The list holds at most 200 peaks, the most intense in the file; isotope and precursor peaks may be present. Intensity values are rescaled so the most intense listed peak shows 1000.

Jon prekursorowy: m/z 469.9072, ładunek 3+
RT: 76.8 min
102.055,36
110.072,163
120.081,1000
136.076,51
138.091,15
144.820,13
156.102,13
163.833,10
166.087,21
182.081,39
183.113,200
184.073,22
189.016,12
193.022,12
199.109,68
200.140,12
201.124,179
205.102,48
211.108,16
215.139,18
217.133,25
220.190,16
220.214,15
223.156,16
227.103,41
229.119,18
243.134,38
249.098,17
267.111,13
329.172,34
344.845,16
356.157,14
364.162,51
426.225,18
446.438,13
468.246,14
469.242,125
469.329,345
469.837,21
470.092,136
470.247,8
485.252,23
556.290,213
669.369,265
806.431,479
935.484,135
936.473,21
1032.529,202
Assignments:
- 182.081: y1 +Y
- 485.252: y3 +RF
- 243.134: y3++
- 556.290: y4 +A
- 669.369: y5 +L
- 806.431: y6 +H
- 935.484: y7 +E
- 468.246: y7++
- 1032.529: y8 +P
- 344.845: y8+++
- 229.119: b2 +EV
- 211.108: b2-H2O
- 102.055: a1
- 201.124: a2
- 199.109: PE-CO internal
- 227.103: PE internal
- 249.098: EH-H2O internal
- 267.111: EH internal
- 364.162: PEH internal
- 110.072: H immonium
- 120.081: F immonium
- 136.076: Y immonium
Best match: EVFPEHLARFY
P(correct): 99%
Alternatives: none found
Calculated monoisotopic mass: 1406.6983 Da
Error: +1.1 ppm
Explained intensity: 72%
Cleavages seen: 8 of 10
Species: Homo sapiens
Precursor neutral mass: 1406.700 Da
Residues the ladder does not order: E1-V2, R9-F10

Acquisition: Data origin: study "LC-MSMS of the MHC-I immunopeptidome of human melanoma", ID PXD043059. In terms of species, the sample is from Homo sapiens. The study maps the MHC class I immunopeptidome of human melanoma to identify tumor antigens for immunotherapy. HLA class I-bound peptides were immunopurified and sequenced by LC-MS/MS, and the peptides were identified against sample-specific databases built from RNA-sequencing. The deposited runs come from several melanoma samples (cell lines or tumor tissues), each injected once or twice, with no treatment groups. Conditions of this sample: extract: MHC class I immunoprecipitated peptides. No digest: the peptides were measured without adding a protease. The measurements were made on orbitrap.